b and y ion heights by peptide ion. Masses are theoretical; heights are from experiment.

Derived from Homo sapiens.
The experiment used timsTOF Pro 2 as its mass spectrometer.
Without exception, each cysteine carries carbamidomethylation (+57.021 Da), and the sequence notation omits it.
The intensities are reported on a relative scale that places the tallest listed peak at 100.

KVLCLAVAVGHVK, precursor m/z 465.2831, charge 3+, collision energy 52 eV
[341.255, 100] [b3]
[343.207, 60] [b6++]
[383.240, 77] [y3]
[428.260, 69] [b8++]
[440.262, 83] [y4]
[501.285, 94] [b4]
[539.330, 46] [y5]
[610.367, 28] [y6]
[614.369, 55] [b5]
[685.407, 78] [b6]
[780.473, 98] [y8]

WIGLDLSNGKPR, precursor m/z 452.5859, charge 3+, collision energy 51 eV
[272.172, 100] [y2]
[300.171, 36] [b2]
[457.288, 60] [y4]
[571.331, 99] [y5]
[658.363, 84] [y6]
[771.447, 84] [y7]
[886.474, 23] [y8]

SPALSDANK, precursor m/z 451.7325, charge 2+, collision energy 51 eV
[185.092, 36] [b2]
[256.129, 100] [b3]
[261.156, 38] [y2]
[332.193, 62] [y3]
[447.220, 22] [y4]
[534.252, 34] [y5]
[647.336, 15] [y6]
[718.373, 26] [y7]

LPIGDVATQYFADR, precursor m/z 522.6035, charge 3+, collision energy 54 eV
[175.119, 29] [y1]
[211.144, 50] [b2]
[254.629, 45] [y4++]
[290.146, 42] [y2]
[324.228, 51] [b3]
[336.161, 57] [y5++]
[361.183, 65] [y3]
[381.250, 64] [b4]
[496.277, 100] [b5]
[508.251, 89] [y4]
[593.280, 16] [y10++]
[595.345, 36] [b6]
[666.382, 38] [b7]
[671.315, 74] [y5]
[767.430, 19] [b8]
[799.373, 25] [y6]
[900.421, 27] [y7]
[971.458, 6] [y8]
[1242.575, 6] [y11]